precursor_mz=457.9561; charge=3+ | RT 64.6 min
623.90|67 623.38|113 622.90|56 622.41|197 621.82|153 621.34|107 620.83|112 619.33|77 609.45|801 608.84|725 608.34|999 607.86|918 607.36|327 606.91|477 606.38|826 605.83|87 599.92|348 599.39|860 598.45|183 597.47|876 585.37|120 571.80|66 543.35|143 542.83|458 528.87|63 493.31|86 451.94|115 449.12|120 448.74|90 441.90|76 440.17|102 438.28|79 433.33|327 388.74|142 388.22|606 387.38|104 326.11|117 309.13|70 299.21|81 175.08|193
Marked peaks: 175.08 y(1); 299.21 y(5)++; 387.38 y(3); 388.22 b(3)++; 433.33 b(1); 493.31 b(5)++; 542.83 b(6)++; 597.47 y(5); 598.45 y(5) M+1; 599.39 b(7)++; 619.33 b(2)
Top candidate: (tmtpro)-QWRPIVLR
Confidence: near certain, 99%
Mods: a TMTpro tag on the N-terminus; Chemical formula: C58[13C]7H107N17[15N]2O13; Precursor error: -0.5 ppm; Matched intensity: 34%; Cleavages seen: 6 of 7; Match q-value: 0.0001; Protein: Cysteine--tRNA ligase (cysS, A0A291QB06); Position in protein: 288-295; Taxon: Streptomyces formicae

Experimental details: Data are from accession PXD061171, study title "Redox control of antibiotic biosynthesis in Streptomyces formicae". The sample was prepared from Streptomyces formicae. Proteins were subjected to digestion with trypsin. The mass spectrometer used was Orbitrap Eclipse, with CID as the fragmentation method. Fragment masses are of low resolution, good to about 0.5 m/z.